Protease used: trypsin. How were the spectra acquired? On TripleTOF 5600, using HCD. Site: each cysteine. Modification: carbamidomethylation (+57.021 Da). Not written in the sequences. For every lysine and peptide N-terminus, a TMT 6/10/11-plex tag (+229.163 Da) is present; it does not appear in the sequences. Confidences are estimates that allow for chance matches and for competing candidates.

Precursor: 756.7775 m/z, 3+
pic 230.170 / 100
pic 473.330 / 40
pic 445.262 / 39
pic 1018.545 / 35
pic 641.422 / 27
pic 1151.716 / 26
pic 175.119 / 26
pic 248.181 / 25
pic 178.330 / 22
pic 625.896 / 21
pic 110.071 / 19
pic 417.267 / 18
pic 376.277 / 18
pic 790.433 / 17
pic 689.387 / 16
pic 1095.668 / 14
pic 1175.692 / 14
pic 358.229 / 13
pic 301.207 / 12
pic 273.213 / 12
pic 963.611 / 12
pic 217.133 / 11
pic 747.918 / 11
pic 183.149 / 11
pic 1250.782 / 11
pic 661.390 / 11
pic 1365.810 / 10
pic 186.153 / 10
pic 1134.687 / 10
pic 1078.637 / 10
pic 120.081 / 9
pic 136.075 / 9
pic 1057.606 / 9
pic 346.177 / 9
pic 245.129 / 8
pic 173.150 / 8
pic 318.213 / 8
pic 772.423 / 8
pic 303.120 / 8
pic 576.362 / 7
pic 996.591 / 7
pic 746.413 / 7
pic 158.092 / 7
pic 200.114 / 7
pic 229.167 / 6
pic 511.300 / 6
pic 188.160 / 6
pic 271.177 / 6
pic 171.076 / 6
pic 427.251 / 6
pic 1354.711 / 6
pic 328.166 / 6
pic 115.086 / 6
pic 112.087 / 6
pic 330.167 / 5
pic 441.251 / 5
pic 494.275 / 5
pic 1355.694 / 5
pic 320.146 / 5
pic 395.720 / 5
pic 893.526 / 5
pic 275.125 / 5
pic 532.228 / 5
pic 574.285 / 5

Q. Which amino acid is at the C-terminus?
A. Lysine, symbol K.

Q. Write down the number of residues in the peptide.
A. Length: 18 residues.

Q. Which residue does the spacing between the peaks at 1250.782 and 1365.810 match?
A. The observed gap, 115.028, agrees with the residue mass of aspartate (D), 115.027.

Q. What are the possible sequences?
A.
- AGSPFTIDVPISGRPAPK | very high

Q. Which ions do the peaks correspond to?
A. 112.087 is imm(R-NH3); 120.081 is imm(F); 217.133 is internal-PF-CO; 230.170 is cleaved tag; 245.129 is internal-PF; 273.213 is a1+; 301.207 is b1+; 328.166 is internal-PFT-H2O; 330.167 is internal-TID; 346.177 is internal-PFT; 358.229 is b2+; 376.277 is y1+; 417.267 is a3+; 427.251 is b3-H2O+; 445.262 is b3+; 473.330 is y2+; 511.300 is internal-PISGR; 574.285 is internal-PFTID; 576.362 is y9++; 625.896 is y10++; 641.422 is y4+; 661.390 is a5+; 689.387 is b5+; 772.423 is b6-H2O+; 790.433 is b6+; 1018.545 is b8+; 1134.687 is y9-NH3+; 1151.716 is y9+; 1250.782 is y10+; 1365.810 is y11+

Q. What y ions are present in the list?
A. y1, y2, y4, y9, y10 and y11.

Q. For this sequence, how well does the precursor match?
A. Error +2.8 ppm vs. calculated m/z 756.7754.

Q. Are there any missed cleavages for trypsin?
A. It has none.

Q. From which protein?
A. Titin (TTN, Q8WZ42), residues 29588 to 29605.